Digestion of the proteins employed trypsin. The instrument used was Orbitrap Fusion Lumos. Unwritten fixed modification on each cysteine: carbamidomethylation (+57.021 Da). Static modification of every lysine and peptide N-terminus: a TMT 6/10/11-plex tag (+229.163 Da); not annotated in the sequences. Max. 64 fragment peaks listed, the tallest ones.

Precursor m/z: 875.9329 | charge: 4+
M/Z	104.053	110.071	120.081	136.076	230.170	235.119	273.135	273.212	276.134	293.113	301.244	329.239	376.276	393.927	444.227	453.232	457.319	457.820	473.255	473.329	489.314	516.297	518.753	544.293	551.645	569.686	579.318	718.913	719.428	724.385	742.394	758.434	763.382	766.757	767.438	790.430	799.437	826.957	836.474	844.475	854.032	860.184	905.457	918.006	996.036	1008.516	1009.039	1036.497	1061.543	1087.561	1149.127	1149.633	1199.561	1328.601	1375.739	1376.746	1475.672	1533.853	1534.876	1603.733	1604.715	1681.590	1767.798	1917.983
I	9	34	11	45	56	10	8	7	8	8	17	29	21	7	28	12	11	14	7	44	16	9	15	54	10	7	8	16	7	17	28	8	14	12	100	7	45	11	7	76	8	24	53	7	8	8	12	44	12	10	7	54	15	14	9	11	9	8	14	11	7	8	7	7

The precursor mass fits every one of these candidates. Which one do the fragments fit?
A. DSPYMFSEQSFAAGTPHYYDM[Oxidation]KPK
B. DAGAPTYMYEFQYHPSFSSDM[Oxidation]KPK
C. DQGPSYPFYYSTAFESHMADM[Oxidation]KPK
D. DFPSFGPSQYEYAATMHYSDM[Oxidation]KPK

B

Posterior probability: 99%
Fragment assignments:
376.276: y1
473.329: y2
489.314: y4++
799.437: y10++
473.255: b3
544.293: b4
742.394: b6
905.457: b7
1036.497: b8
1199.561: b9
1328.601: b10
1475.672: b11
1603.733: b12
457.319: y4-CH4SO++
767.438: y10-CH4SO++
790.430: y10-H2O++
724.385: b6-H2O
516.297: a4
104.053: imm(M)
110.071: imm(H)
120.081: imm(F)
136.076: imm(Y)
230.170: intact tag